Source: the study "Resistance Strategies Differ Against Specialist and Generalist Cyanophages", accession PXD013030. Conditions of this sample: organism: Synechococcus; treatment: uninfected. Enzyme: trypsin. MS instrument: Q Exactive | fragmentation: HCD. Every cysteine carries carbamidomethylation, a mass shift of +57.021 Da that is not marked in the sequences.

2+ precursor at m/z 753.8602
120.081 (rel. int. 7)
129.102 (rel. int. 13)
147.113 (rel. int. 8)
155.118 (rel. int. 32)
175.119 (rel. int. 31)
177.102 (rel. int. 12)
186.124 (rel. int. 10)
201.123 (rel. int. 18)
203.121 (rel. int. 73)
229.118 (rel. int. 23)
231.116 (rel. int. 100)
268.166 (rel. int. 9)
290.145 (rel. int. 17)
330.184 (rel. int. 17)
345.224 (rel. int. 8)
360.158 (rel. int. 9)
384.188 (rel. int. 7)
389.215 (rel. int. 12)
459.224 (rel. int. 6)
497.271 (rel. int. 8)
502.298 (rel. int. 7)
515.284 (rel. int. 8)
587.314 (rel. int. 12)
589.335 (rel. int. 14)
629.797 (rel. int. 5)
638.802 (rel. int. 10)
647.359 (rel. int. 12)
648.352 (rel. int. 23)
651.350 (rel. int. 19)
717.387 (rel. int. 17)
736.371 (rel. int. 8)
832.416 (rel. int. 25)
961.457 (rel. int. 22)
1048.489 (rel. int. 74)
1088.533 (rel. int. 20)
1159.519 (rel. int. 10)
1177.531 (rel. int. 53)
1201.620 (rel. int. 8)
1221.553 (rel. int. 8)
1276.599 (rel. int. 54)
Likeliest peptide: VMVESEDQSLVDR
Confidence: 99%
Close rivals: none
Chemical formula: C61H103N17O25S
Calculated mass: 1505.7032 Da
Bond coverage: 11 of 12
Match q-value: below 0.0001
Residues whose order the peaks leave open: V1-M2
Assigned peaks: {"y1 +R": 175.119, "y2 +D": 290.145, "y3 +V": 389.215, "y4 +L": 502.298, "y5 +S": 589.335, "y6 +Q": 717.387, "y7 +D": 832.416, "y8 +E": 961.457, "y9 +S": 1048.489, "y10 +E": 1177.531, "y11 +V": 1276.599, "y11^2": 638.802, "b2 +VM": 231.116, "b3 +V": 330.184, "b4 +E": 459.224, "y10-18": 1159.519, "y11-18^2": 629.797, "a2": 203.121, "int. SL": 201.123, "int. VE": 229.118, "int. MVE": 360.158}